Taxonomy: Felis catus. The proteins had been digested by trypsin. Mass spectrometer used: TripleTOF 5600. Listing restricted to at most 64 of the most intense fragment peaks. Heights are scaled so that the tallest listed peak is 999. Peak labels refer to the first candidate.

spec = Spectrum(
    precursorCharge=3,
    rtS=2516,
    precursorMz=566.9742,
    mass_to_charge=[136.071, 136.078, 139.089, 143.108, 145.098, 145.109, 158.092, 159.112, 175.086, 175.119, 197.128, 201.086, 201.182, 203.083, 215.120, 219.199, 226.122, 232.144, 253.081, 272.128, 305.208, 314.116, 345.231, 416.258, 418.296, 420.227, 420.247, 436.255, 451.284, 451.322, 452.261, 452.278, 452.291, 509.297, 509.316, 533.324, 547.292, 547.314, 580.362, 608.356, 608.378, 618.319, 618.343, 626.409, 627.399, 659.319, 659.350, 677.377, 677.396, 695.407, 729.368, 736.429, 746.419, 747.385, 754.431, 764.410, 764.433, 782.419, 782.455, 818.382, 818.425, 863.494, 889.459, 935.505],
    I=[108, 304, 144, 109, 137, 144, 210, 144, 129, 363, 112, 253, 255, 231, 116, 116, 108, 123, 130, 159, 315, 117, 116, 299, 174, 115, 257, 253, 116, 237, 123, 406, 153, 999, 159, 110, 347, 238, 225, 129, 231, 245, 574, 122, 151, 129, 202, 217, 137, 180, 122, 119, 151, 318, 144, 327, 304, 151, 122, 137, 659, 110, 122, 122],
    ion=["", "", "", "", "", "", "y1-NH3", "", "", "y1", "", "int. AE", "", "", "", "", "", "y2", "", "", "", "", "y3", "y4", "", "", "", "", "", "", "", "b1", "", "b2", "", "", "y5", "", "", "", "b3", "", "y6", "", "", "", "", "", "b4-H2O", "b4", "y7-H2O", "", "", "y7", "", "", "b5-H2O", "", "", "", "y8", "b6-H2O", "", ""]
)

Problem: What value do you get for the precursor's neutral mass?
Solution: It comes to 1697.901 Da, via (m/z − 1.00728) × 3.

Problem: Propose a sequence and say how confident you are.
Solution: [+304.2054]-FGVSSVAEAMALGR
Posterior probability: 99%
Competing matches: none found